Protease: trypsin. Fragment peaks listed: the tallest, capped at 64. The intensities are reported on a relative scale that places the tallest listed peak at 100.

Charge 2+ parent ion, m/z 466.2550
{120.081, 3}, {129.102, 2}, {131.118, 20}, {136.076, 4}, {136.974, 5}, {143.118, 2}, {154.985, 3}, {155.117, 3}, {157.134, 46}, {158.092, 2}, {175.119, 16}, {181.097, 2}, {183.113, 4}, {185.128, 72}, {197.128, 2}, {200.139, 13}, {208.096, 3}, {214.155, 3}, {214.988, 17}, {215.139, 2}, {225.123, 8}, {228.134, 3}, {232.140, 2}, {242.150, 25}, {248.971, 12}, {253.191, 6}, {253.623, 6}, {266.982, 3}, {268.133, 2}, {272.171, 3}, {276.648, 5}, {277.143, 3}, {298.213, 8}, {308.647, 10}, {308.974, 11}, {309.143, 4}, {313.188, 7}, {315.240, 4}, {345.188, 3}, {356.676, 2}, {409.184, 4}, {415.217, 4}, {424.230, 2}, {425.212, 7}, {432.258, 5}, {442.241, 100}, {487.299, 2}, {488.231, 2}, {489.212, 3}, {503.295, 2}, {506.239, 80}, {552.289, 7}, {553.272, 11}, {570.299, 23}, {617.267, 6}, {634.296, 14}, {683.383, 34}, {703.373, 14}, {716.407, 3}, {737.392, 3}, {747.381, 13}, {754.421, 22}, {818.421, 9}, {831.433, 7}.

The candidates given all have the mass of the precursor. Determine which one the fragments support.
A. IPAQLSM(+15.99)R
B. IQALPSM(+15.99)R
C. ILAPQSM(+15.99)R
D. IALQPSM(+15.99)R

IALQPSM(+15.99)R, candidate D.

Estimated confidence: secure
Interpreted peaks:
| m/z | ion |
|---|---|
| 157.134 | a2 |
| 158.092 | y1-17 |
| 175.119 | y1 |
| 185.128 | b2 |
| 214.155 | int(LQ-28) |
| 242.150 | int(LQ) |
| 253.623 | y4^2 |
| 298.213 | b3 |
| 308.647 | y5-18^2 |
| 309.143 | y5-17^2 |
| 313.188 | int(ALQ) |
| 345.188 | y3-64 |
| 409.184 | y3 |
| 442.241 | y4-64 |
| 488.231 | y4-18 |
| 489.212 | y4-17 |
| 506.239 | y4 |
| 570.299 | y5-64 |
| 617.267 | y5-17 |
| 634.296 | y5 |
| 683.383 | y6-64 |
| 747.381 | y6 |
| 754.421 | y7-64 |
| 818.421 | y7 |